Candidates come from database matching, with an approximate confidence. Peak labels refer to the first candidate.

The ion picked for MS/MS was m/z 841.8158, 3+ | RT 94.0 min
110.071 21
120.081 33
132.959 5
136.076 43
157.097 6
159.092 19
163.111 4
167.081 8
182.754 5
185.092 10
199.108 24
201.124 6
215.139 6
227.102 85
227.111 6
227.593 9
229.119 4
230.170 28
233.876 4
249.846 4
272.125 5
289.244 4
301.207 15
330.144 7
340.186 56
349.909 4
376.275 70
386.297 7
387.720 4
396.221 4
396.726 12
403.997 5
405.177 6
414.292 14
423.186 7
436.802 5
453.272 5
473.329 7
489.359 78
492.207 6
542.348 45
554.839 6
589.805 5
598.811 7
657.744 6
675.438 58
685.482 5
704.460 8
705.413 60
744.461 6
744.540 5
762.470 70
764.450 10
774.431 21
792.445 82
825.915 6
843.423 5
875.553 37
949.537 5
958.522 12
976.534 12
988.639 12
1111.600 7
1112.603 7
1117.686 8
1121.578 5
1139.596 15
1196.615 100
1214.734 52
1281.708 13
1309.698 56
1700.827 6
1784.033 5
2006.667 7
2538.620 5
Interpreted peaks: y1 +K[TMT6plex] at 376.275, y2 +L at 489.359, y3 +W at 675.438, y4 +S at 762.470, y5 +L at 875.553, y6 +L at 988.639, y7 +E at 1117.686, y8 +P at 1214.734, b1 +[TMT6plex]-A at 301.207, b2 +L at 414.292, b3 +Q at 542.348, b4 +Y at 705.413, b5 +S at 792.445, b7 +PS at 976.534, b8 +Y at 1139.596, b9 +G at 1196.615, b10 +I at 1309.698, y4-H2O at 744.461, b5-H2O at 774.431, b7-H2O at 958.522, b8-H2O at 1121.578, a2 at 386.297, a5 at 764.450, a8 at 1111.600, a10 at 1281.708, internal SP-CO at 157.097, internal SP-H2O at 167.081, internal SP at 185.092, internal PE-CO at 199.108, internal LS at 201.124, internal PE at 227.102, internal SPS at 272.125, internal IPE at 340.186, internal PSYG at 405.177, internal IPEL at 453.272, immonium Y at 136.076, immonium W at 159.092, intact tag at 230.170, a8 M+1 at 1112.603
Leading candidate: [TMT6plex]-ALQYSPSYGIPELLSWLK[TMT6plex] (99%)
Mods: a TMT 6/10/11-plex tag on the N-terminus and a TMT 6/10/11-plex tag on K18; Theoretical neutral mass: 2522.4190 Da; Mass error: +2.6 ppm; Cleavages seen: 16 of 17; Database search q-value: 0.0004; Observed mass: 2522.426 Da; Order taken from the database: P6-S7

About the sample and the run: Sample source (organism): Mus musculus. The sample: strain: C57BL/6N; sex: male and female mixed in TMT set. The peptides come from proteins digested with trypsin. The measurements used Orbitrap Exploris 240 as the mass spectrometer and HCD for fragmentation.